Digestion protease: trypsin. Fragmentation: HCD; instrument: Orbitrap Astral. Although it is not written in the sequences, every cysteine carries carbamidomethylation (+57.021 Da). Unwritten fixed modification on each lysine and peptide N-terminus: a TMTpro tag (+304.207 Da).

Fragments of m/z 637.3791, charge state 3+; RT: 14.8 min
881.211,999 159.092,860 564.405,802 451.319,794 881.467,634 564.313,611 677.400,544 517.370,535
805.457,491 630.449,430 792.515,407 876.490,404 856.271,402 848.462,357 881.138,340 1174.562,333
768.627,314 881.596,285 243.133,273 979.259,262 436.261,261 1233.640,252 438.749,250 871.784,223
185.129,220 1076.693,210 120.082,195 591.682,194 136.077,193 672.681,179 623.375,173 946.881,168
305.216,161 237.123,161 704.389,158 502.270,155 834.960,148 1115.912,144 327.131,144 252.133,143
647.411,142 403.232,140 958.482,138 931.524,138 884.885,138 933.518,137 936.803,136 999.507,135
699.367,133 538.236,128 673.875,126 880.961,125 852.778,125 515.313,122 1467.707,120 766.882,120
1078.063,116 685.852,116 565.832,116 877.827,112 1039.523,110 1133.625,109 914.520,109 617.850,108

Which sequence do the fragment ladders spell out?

The precursor at m/z 637.3791 with charge 3+ has a neutral mass of 1909.115 Da.

y ions in order from the C-terminus, measured from water plus a proton (19.018):
y1 451.319: +432.301 = K(+304.21)
y2 564.405: +113.086 = L/I
y4 792.515: +228.110 = a mass that would fit D + L/I, or E + V, or M + P
Gap between the last y ion and the whole peptide (MH+): 1117.61 = an open gap

b series, read from the N-terminus, beginning at a proton (1.007):
b1 436.261: +435.254 = M with the terminal +304.21
b? 564.313: +128.052 = a mass that would fit Q, or A + G
b? 677.400: +113.087 = L/I
b? 805.457: +128.057 = Q
b? 876.490: +71.033 = A
b? 1233.640: +357.150 = an open gap
Difference between MH+ less water and the last b ion: 658.47 = an open gap

Between the cleavages of b 876.490 and y 792.515, by the precursor mass: 242.13 = a mass that would fit E + L/I
Between the cleavages of b 1233.640 and y 792.515, by the precursor mass: 115.02 = D
Between the cleavages of b 1233.640 and y 564.405, by the precursor mass: 113.09 = L/I

That gives M[128.052]LQA[242.13]DLLK; these steps do not settle the rest. L is written for L/I.

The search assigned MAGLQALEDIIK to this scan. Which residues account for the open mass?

128.052 Da is AG, whose residues add up to 128.059.
242.13 Da is LE, whose residues add up to 242.127.
Its calculated mass is 1909.120 Da, and the precursor gives 1909.115.

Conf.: 99%
Assignments:
m/z 451.32: y1
m/z 564.41: y2
m/z 792.52: y4
m/z 436.26: b1
m/z 564.31: b3
m/z 677.40: b4
m/z 805.46: b5
m/z 876.49: b6
m/z 1233.64: b9
m/z 305.22: cleaved tag